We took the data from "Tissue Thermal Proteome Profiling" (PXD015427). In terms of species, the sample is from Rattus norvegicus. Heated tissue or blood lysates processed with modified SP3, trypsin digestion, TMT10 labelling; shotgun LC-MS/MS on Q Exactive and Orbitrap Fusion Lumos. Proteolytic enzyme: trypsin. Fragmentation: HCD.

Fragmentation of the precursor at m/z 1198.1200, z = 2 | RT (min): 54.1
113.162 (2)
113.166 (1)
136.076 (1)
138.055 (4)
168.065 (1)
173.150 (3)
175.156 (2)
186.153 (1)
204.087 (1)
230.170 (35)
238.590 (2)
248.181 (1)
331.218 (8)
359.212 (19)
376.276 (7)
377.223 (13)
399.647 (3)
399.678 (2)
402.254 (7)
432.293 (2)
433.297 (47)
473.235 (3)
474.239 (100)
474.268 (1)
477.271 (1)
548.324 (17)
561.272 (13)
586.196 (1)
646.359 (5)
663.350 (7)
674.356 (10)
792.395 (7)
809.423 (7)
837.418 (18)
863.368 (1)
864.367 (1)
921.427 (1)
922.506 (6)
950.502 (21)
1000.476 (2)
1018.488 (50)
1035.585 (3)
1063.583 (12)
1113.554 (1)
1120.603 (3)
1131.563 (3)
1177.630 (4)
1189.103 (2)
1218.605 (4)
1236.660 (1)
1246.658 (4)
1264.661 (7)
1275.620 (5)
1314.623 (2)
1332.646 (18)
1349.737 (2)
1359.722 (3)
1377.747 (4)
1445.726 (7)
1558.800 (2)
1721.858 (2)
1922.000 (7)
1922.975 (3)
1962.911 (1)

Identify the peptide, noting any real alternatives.
[+229.1629]-EN[+0.9840]SIYLIGGSIPEEDDGK[+229.1629], probability 99%

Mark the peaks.
136.076 -> imm Y, 230.170 -> intact tag, 331.218 -> a1, 359.212 -> b1, 376.276 -> y1, 433.297 -> y2, 474.239 -> b2, 477.271 -> internal SIYL, 548.324 -> y3, 561.272 -> b3, 586.196 -> internal PEEDD, 646.359 -> a4, 663.350 -> y4, 674.356 -> b4, 792.395 -> y5, 809.423 -> a5, 837.418 -> b5, 921.427 -> y6, 922.506 -> a6, 950.502 -> b6, 1000.476 -> y7-H2O, 1018.488 -> y7, 1035.585 -> a7, 1063.583 -> b7, 1113.554 -> y8-H2O, 1120.603 -> b8, 1131.563 -> y8, 1177.630 -> b9, 1189.103 -> parent-H2O++, 1218.605 -> y9, 1236.660 -> a10, 1246.658 -> b10-H2O, 1264.661 -> b10, 1275.620 -> y10, 1332.646 -> y11, 1377.747 -> b11, 1445.726 -> y12, 1922.000 -> y16